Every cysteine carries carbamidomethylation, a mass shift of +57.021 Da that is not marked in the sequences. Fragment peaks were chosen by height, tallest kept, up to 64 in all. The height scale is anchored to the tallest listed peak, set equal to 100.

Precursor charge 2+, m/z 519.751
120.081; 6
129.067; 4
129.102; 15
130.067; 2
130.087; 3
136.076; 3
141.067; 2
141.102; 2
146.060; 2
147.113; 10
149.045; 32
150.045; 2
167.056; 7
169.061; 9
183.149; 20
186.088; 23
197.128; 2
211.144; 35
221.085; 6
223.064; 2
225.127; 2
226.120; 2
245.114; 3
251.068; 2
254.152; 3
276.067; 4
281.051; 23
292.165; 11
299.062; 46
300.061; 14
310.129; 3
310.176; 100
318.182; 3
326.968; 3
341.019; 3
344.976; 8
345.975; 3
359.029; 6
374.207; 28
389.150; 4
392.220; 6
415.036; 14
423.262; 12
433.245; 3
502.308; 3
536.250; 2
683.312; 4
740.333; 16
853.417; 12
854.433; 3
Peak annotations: immonium F at 120.08, y1-18 at 129.10, y1-17 at 130.09, y1 at 147.11, b2-17 at 169.06, b2 at 186.09, y3 at 318.18, y4 at 536.25, y5 at 683.31, y6 at 740.33, y7 at 853.42
Best hit: GQLGFW[Dioxidation]GNK (90%)
Molecular formula: C47H67N13O14
Monoisotopic mass: 1037.4930 Da
Explained intensity: 19%
Bond coverage: 6 of 8
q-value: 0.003
Organism: Aspergillus oryzae
Precursor neutral mass: 1037.487 Da
Residues the ladder does not order: G1-Q2, G7-N8

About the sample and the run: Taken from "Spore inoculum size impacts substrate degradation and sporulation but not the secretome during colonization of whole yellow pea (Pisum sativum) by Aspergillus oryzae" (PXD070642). Organisms in this study: Lathyrus oleraceus and Aspergillus oryzae RIB40. The study asks how spore inoculum size affects solid-state fermentation of whole yellow pea by Aspergillus oryzae, grown for 7 days. Aqueous extracts of colonized peas from different inoculum sizes were compared by secretome proteomics, alongside enzyme assays, colonization, biomass loss and sporulation. Sample conditions: material: aqueous extract of colonized pea; time: 7 days; medium: whole yellow pea (solid-state fermentation). Enzyme used for proteolysis: trypsin. Data acquired on Orbitrap Exploris 480.